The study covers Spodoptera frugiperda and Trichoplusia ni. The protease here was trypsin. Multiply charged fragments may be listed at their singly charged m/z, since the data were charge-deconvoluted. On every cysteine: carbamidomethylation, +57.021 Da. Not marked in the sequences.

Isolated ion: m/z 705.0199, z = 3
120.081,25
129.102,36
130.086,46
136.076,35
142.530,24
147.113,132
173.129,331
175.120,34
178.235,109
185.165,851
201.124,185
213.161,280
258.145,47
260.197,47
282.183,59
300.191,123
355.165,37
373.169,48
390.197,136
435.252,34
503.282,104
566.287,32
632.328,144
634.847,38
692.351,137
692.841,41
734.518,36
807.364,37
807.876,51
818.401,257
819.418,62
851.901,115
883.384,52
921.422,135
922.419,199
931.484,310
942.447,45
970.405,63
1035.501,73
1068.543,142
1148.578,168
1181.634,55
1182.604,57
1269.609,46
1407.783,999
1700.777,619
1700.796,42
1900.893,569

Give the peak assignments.
147.113,y1
390.197,y3
503.282,y4
632.328,y5
818.401,y6
931.484,y7
1068.543,y8
1181.634,y9
634.847,y10++
692.351,y11++
807.364,y13++
1700.777,y14
1900.893,y16
213.161,b2
300.191,b3
129.102,y1-H2O
130.086,y1-NH3
258.145,y2-H2O
373.169,y3-NH3
942.447,y16-NH3++
282.183,b3-H2O
185.165,a2
173.129,SL-CO internal
201.124,SL internal

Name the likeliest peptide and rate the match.
LVSLSDDN(+0.98)SLHLWEINEK
Certainty: probable

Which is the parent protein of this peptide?
SFRICE_005606 (SFRICE_005606, A0A2H1VVV8, Spodoptera frugiperda), residues 4 to 21; the same sequence is also encoded elsewhere (other genes: 3).

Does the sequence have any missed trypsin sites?
Zero.

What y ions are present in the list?
y1, y3, y4, y5, y6, y7, y8, y9, y10, y11, y13, y14 and y16.

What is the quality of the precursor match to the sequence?
The expected m/z is 705.0198, making the error +0.2 ppm.